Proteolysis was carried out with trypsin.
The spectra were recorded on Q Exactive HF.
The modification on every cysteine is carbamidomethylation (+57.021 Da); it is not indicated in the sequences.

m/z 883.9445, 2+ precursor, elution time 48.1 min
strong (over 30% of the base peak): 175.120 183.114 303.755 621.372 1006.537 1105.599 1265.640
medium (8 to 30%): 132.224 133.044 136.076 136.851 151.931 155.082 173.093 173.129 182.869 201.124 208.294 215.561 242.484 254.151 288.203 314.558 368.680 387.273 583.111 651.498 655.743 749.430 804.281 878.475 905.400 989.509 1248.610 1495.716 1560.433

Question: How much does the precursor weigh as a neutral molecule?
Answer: 1765.874 Da, where the mass equals 2 times (m/z − 1.00728).

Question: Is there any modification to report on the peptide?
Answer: No.

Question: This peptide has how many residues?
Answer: The peptide is 15 residues long.

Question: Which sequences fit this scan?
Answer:
#1 VTATECVQEQSFVIR, probability 99%

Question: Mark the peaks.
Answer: 133.04 Imm-C(cam); 155.08 int. TA-H2O; 173.09 int. TA; 173.13 a2; 175.12 y1; 183.11 b2-H2O; 201.12 b2; 254.15 b3-H2O; 288.20 y2; 387.27 y3; 621.37 y5; 749.43 y6; 878.48 y7; 989.51 y8-NH3; 1006.54 y8; 1105.60 y9; 1248.61 y10-NH3; 1265.64 y10; 1495.72 y12

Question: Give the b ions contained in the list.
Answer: b2.

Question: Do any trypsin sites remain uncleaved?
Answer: None.